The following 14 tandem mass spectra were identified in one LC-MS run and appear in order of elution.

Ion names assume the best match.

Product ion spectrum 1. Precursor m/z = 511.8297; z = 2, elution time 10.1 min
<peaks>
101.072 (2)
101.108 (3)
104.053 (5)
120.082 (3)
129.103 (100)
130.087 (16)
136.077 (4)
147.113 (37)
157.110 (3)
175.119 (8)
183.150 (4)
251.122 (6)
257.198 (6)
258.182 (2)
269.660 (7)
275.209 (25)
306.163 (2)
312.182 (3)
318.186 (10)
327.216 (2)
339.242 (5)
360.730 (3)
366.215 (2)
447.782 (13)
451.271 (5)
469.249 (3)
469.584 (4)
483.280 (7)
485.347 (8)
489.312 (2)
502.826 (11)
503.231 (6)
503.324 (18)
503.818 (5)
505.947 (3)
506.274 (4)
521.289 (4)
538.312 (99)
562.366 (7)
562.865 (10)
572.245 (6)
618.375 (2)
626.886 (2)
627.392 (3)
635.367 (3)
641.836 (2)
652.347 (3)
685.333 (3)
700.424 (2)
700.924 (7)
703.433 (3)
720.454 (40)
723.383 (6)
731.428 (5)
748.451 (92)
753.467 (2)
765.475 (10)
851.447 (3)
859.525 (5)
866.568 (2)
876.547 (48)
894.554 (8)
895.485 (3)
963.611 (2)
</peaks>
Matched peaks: 147.113 [y1]; 275.209 [y2]; 485.347 [y4]; 753.467 [y7]; 327.216 [b3]; 538.312 [b5]; 269.660 [b5++]; 635.367 [b6]; 318.186 [b6++]; 748.451 [b7]; 876.547 [b8]; 129.103 [y1-H2O]; 130.087 [y1-NH3]; 257.198 [y2-H2O]; 258.182 [y2-NH3]; 521.289 [b5-NH3]; 731.428 [b7-NH3]; 366.215 [b7-NH3++]; 859.525 [b8-NH3]; 720.454 [a7]; 502.826 [parent-H2O++]; 339.242 [int PLK]; 101.108 [Imm-K]
Peptide call: RLGPNPLKK, 99%

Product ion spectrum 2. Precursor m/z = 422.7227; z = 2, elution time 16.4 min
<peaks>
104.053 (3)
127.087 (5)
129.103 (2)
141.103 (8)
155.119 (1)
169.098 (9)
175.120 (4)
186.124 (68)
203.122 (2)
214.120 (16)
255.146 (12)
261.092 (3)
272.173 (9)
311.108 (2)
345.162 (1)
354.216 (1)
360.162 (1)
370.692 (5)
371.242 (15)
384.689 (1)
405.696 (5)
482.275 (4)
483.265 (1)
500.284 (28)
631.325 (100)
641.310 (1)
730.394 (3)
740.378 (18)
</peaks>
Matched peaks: 175.120 [y1]; 272.173 [y2]; 371.242 [y3]; 500.284 [y4]; 631.325 [y5]; 730.394 [y6]; 214.120 [b2]; 345.162 [b3]; 255.146 [y2-NH3]; 354.216 [y3-NH3]; 482.275 [y4-H2O]; 186.124 [a2]; 261.092 [int ME]; 360.162 [int VME]; 104.053 [Imm-M]
Peptide call: NVMEVPR, 99%

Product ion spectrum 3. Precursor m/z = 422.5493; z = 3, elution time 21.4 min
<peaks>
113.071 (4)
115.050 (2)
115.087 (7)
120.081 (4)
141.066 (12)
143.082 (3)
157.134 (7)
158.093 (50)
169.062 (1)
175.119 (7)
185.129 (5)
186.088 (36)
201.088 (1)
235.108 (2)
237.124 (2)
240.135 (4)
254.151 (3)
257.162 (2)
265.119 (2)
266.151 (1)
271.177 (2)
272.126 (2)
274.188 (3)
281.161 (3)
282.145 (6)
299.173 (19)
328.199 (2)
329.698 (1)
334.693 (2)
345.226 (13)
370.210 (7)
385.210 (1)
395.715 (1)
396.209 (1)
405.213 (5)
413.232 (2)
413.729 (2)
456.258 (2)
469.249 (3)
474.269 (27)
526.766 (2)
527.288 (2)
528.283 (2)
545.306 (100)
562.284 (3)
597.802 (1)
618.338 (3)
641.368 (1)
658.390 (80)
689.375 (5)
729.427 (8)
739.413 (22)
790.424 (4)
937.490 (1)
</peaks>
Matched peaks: 618.338 [y4]; 689.375 [y5]; 790.424 [y6]; 395.715 [y6++]; 937.490 [y7]; 469.249 [y7++]; 526.766 [y8++]; 562.284 [y9++]; 597.802 [y10++]; 143.082 [b2]; 115.087 [a2]; 120.081 [Imm-F]
Peptide call: AAADFTAWREK, 90%

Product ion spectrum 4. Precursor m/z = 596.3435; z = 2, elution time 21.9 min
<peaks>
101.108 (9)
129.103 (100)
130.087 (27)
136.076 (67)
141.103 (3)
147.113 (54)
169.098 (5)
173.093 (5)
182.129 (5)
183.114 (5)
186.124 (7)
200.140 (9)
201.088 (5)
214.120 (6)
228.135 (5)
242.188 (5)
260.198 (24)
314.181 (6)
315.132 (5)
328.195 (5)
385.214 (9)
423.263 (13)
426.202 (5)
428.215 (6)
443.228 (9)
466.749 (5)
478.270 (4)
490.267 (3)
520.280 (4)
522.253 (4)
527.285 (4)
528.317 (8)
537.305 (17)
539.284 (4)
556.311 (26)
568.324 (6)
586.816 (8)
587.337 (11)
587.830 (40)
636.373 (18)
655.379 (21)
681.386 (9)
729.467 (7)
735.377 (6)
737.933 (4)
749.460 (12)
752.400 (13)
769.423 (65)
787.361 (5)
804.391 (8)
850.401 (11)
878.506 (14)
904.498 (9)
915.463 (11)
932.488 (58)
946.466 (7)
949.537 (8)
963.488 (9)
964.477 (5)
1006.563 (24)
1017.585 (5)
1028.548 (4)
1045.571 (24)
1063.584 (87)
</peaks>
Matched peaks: 147.113 [y1]; 260.198 [y2]; 423.263 [y3]; 537.305 [y4]; 636.373 [y5]; 749.460 [y6]; 878.506 [y7]; 949.537 [y8]; 1006.563 [y9]; 1063.584 [y10]; 186.124 [b2]; 314.181 [b4]; 443.228 [b5]; 556.311 [b6]; 655.379 [b7]; 328.195 [b7++]; 769.423 [b8]; 385.214 [b8++]; 932.488 [b9]; 466.749 [b9++]; 1045.571 [b10]; 129.103 [y1-H2O]; 130.087 [y1-NH3]; 242.188 [y2-H2O]; 520.280 [y4-NH3]; 169.098 [b2-NH3]; 426.202 [b5-NH3]; 539.284 [b6-NH3]; 752.400 [b8-NH3]; 915.463 [b9-NH3]; 1028.548 [b10-NH3]; 101.108 [a1]; 528.317 [a6]; 904.498 [a9]; 587.337 [parent-H2O++]; 587.830 [parent-NH3++]; 173.093 [int AE-CO]; 201.088 [int AE]; 214.120 [int VN]; 315.132 [int GGAE]; 490.267 [int IVNY]; 136.076 [Imm-Y]
Peptide call: KGGAEIVNYLK, 99%

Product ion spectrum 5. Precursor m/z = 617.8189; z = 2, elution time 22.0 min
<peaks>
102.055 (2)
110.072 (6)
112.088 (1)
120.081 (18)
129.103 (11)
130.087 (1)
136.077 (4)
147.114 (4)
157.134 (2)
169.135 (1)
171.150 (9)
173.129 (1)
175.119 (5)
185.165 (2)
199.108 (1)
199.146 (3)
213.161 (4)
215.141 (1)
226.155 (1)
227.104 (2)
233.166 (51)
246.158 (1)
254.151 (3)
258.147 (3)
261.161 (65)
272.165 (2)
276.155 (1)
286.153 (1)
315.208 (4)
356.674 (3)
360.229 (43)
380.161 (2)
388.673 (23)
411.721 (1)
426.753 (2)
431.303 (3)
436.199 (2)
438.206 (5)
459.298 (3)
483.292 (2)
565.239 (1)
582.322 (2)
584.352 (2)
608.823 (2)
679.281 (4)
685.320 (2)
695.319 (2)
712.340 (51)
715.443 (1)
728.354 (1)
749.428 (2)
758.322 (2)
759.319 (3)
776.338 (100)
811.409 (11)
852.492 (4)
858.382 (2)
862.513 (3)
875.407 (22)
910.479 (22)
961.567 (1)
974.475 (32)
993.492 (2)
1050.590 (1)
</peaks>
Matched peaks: 175.119 [y1]; 436.199 [y3]; 565.239 [y4]; 679.281 [y5]; 776.338 [y6]; 388.673 [y6++]; 875.407 [y7]; 438.206 [y7++]; 974.475 [y8]; 261.161 [b2]; 360.229 [b3]; 459.298 [b4]; 712.340 [y6-CH4SO]; 758.322 [y6-H2O]; 759.319 [y6-NH3]; 356.674 [y6-CH4SO++]; 380.161 [y6-NH3++]; 811.409 [y7-CH4SO]; 858.382 [y7-NH3]; 910.479 [y8-CH4SO]; 233.166 [a2]; 431.303 [a4]; 171.150 [int VV-CO]; 185.165 [int IV-CO]; 199.146 [int VV]; 213.161 [int IV]; 102.055 [Imm-E]; 112.088 [Imm-R-NH3]; 120.081 [Imm-F]
Peptide call: FIVVPNEM(ox)NR, 99%

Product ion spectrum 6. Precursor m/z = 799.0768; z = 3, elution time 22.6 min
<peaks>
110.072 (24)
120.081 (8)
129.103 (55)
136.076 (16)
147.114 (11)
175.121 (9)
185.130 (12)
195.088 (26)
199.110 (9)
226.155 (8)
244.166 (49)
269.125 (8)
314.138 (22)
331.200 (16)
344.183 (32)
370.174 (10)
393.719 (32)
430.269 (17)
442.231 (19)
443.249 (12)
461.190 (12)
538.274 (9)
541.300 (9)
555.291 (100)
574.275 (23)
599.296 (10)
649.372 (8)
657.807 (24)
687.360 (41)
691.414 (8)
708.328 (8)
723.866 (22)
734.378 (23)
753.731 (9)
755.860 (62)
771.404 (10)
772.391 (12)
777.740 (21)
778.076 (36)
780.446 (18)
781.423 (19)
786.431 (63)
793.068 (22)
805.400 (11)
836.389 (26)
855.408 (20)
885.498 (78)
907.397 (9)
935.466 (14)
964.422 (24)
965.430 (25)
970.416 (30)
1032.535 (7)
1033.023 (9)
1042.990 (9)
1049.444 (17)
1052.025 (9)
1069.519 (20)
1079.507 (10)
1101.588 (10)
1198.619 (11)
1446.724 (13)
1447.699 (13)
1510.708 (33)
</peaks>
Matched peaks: 147.114 [y1]; 244.166 [y2]; 331.200 [y3]; 430.269 [y4]; 855.408 [y7]; 970.416 [y8]; 599.296 [y10++]; 1510.708 [y13]; 755.860 [y13++]; 805.400 [y14++]; 1032.535 [y18++]; 734.378 [y19+++]; 195.088 [b2]; 461.190 [b4]; 574.275 [b5]; 687.360 [b6]; 344.183 [b6++]; 786.431 [b7]; 393.719 [b7++]; 885.498 [b8]; 443.249 [b8++]; 1198.619 [b11]; 1033.023 [b18++]; 129.103 [y1-H2O]; 226.155 [y2-H2O]; 1446.724 [y13-CH4SO]; 723.866 [y13-CH4SO++]; 314.138 [b3-H2O]; 777.740 [parent-CH4SO+++]; 793.068 [parent-H2O+++]; 199.110 [int PT]; 442.231 [int PTDK]; 541.300 [int PTDKV]; 110.072 [Imm-H]; 136.076 [Imm-Y]; 778.076 [parent-CH4SO+++ isotope]
Peptide call: HGHEILVVPTDKVDYM(ox)DVSPK, 99%

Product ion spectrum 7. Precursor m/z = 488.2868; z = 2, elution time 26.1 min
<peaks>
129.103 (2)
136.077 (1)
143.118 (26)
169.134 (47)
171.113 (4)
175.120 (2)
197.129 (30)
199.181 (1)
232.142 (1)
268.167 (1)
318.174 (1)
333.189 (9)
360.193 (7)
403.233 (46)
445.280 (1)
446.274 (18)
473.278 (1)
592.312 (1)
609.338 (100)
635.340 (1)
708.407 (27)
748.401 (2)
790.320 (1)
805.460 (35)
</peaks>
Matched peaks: 175.120 [y1]; 232.142 [y2]; 333.189 [y3]; 446.274 [y4]; 609.338 [y5]; 708.407 [y6]; 805.460 [y7]; 403.233 [y7++]; 171.113 [b2]; 268.167 [b3]; 592.312 [y5-NH3]; 143.118 [a2]; 169.134 [int PV-CO]; 197.129 [int PV]; 360.193 [int PVY]; 473.278 [int IPVY]; 136.077 [Imm-Y]
Peptide call: GIPVYLTGR, 99%

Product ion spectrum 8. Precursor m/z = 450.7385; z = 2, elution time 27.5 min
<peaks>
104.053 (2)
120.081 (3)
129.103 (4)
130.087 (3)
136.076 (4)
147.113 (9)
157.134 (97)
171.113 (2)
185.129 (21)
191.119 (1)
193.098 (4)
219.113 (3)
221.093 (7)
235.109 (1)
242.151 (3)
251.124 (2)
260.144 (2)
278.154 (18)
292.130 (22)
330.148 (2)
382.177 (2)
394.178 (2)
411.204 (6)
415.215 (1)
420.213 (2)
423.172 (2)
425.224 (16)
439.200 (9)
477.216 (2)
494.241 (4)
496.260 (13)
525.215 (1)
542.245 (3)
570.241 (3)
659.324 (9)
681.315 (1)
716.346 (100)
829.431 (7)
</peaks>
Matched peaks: 147.113 [y1]; 278.154 [y2]; 425.224 [y3]; 496.260 [y4]; 659.324 [y5]; 716.346 [y6]; 829.431 [y7]; 415.215 [y7++]; 185.129 [b2]; 242.151 [b3]; 129.103 [y1-H2O]; 130.087 [y1-NH3]; 260.144 [y2-H2O]; 157.134 [a2]; 171.113 [int LG]; 191.119 [int AF-CO]; 193.098 [int GY-CO]; 219.113 [int AF]; 221.093 [int GY]; 235.109 [int YA]; 292.130 [int GYA]; 382.177 [int YAF]; 439.200 [int GYAF]; 104.053 [Imm-M]; 120.081 [Imm-F]; 136.076 [Imm-Y]
Peptide call: ALGYAFMK, 99%

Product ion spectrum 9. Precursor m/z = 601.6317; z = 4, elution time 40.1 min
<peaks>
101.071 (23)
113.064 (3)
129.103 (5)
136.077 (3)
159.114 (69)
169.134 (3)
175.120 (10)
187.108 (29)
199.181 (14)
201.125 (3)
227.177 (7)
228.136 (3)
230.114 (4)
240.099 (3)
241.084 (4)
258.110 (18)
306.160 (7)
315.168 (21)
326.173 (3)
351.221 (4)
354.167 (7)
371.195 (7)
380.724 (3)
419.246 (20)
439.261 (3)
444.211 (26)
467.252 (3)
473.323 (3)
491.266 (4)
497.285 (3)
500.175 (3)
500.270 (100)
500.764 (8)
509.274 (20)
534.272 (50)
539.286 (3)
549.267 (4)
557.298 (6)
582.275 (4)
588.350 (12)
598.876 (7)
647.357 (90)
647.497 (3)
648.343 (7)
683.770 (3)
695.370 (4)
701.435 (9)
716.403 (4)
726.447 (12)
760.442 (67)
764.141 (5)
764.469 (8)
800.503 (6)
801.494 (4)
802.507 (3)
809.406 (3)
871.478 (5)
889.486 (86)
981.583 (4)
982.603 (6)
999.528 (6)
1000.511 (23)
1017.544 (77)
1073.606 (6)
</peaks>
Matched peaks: 175.120 [y1]; 473.323 [y4]; 588.350 [y5]; 701.435 [y6]; 351.221 [y6++]; 800.503 [y7]; 598.876 [y11++]; 726.447 [y19+++]; 764.141 [y20+++]; 227.177 [b2]; 802.507 [b14++]; 199.181 [a2]; 764.469 [y20+++ isotope]
Peptide call: LLEFLRPLPKPVTVVLDAVKR, 90%

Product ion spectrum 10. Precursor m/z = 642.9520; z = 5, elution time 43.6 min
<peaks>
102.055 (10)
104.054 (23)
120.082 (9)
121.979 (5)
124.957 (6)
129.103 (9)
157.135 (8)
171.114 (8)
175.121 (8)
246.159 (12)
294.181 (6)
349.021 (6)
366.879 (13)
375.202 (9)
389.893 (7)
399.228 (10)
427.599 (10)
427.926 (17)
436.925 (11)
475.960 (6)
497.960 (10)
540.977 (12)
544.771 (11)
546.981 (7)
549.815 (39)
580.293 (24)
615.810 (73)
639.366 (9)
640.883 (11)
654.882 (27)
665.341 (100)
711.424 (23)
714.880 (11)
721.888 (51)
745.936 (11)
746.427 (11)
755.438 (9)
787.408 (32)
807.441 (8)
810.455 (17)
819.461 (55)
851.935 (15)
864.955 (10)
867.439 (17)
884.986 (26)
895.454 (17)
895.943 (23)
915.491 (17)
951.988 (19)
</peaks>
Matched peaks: 175.121 [y1]; 246.159 [y2]; 375.202 [y3]; 544.771 [y9++]; 580.293 [y10++]; 615.810 [y11++]; 665.341 [y12++]; 721.888 [y13++]; 787.408 [y14++]; 851.935 [y15++]; 895.454 [y16++]; 951.988 [y17++]; 549.815 [b10++]; 366.879 [b10+++]; 399.228 [b11+++]; 654.882 [b12++]; 436.925 [b12+++]; 711.424 [b13++]; 819.461 [b15++]; 884.986 [b16++]; 745.936 [b14-H2O++]; 746.427 [b14-NH3++]; 810.455 [b15-H2O++]; 171.114 [int VA]; 102.055 [Imm-E]; 104.054 [Imm-M]
Peptide call: KVNIVVHGHNPLLSEMIVAAARELEDEAR, 99%

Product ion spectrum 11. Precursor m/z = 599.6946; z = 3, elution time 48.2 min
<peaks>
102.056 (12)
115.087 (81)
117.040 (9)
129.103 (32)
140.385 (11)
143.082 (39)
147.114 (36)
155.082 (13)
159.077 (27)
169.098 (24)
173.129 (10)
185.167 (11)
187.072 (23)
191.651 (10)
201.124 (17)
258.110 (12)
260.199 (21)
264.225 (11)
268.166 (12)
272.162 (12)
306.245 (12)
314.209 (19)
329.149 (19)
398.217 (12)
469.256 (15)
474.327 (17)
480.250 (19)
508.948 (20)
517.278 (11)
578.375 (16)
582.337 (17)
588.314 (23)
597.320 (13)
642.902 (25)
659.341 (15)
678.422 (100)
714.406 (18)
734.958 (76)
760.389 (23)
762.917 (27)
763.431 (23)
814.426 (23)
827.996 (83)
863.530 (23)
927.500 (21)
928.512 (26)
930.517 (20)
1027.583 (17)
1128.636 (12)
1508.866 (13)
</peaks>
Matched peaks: 147.114 [y1]; 260.199 [y2]; 474.327 [y4]; 578.375 [y10++]; 642.902 [y11++]; 678.422 [y12++]; 734.958 [y13++]; 827.996 [y15++]; 143.082 [b2]; 329.149 [b4]; 129.103 [y1-H2O]; 115.087 [a2]; 187.072 [int GE]; 258.110 [int AGE]; 102.056 [Imm-E]
Peptide call: AAGEIAEAILRIDTIIK, 90%
Likely co-fragmented peptide: TGLPAVETVLTMLHAGGK [z=3] - 159.077 [b2]; 272.162 [b3]; 469.256 [y5]; 582.337 [y6]; 814.426 [y8]

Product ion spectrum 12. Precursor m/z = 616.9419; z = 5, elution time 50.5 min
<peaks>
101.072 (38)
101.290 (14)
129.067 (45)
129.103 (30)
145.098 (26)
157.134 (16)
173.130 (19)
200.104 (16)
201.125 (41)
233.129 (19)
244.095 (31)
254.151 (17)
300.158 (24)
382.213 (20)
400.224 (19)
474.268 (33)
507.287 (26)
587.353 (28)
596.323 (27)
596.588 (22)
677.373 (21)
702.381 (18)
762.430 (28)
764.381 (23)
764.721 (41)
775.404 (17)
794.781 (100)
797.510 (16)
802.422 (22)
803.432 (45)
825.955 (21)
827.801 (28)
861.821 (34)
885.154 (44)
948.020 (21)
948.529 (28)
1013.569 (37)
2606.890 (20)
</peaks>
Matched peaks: 474.268 [y4]; 587.353 [y5]; 702.381 [y6]; 803.432 [y7]; 1013.569 [y9]; 507.287 [y9++]; 825.955 [y14++]; 948.020 [y16++]; 762.430 [y19+++]; 794.781 [y20+++]; 827.801 [y21+++]; 885.154 [y23+++]; 129.067 [b2]; 200.104 [b3]; 400.224 [y3-NH3]; 101.072 [a2]; 173.130 [int TV-CO]; 201.125 [int TV]; 244.095 [int GAD]; 300.158 [int ADI]; 948.529 [y16++ isotope]
Peptide call: AGADIATVPYKVLMQMLKHPLTDIGIER, 90%

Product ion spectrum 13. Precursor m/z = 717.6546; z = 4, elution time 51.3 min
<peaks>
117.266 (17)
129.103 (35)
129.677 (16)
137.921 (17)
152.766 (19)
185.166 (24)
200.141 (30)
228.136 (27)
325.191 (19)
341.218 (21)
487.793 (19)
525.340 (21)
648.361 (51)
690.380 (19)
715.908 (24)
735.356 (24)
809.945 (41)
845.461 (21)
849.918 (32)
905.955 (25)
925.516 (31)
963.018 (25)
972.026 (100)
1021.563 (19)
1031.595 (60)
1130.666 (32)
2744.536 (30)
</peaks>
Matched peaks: 487.793 [y9++]; 1031.595 [y10]; 1130.666 [y11]; 715.908 [y15++]; 809.945 [y17++]; 845.461 [y18++]; 972.026 [y21++]; 648.361 [y21+++]; 1021.563 [y22++]; 341.218 [b4]; 525.340 [b6]; 129.103 [y1-H2O]; 963.018 [y21-H2O++]; 185.166 [a2]; 228.136 [int GVA]
Peptide call: VIAGLAATEVPGVAGMSGGVVGGIVEMLGKK, 90%

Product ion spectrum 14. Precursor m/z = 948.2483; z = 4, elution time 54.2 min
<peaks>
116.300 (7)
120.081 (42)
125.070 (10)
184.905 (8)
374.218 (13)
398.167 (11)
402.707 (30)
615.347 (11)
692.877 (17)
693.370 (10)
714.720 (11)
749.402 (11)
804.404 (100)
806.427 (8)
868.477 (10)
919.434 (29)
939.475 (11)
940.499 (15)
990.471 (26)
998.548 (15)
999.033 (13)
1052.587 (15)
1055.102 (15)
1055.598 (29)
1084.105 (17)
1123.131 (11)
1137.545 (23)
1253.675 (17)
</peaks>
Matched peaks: 374.218 [y3]; 804.404 [y7]; 402.707 [y7++]; 919.434 [y8]; 990.471 [y9]; 1137.545 [y10]; 868.477 [b8]; 1052.587 [b10]; 692.877 [b13++]; 998.548 [b19++]; 1055.102 [b20++]; 1253.675 [b24++]; 1123.131 [b22-H2O++]; 398.167 [int GPQD]; 120.081 [Imm-F]; 1055.598 [b20++ isotope]
Peptide call: FDGPPRVVALGFQLAEGKLIGPQDFFADPAFDQAR, 90%

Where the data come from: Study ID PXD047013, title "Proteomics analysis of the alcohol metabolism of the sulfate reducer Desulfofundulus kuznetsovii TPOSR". Derived from Desulfofundulus sp. TPOSR. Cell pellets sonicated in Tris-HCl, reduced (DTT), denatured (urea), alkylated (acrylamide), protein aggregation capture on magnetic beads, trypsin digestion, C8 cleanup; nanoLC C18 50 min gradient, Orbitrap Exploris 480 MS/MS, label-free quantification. Recorded for this sample: strain: TPOSR (DSM 110707); genome: GCF_011393055.1; material: cells; treatment: lactate (20 mM) as electron donor; time: mid-exponential phase. The proteins were cleaved with trypsin. The measurements used Orbitrap Exploris 480 as the mass spectrometer and HCD for fragmentation.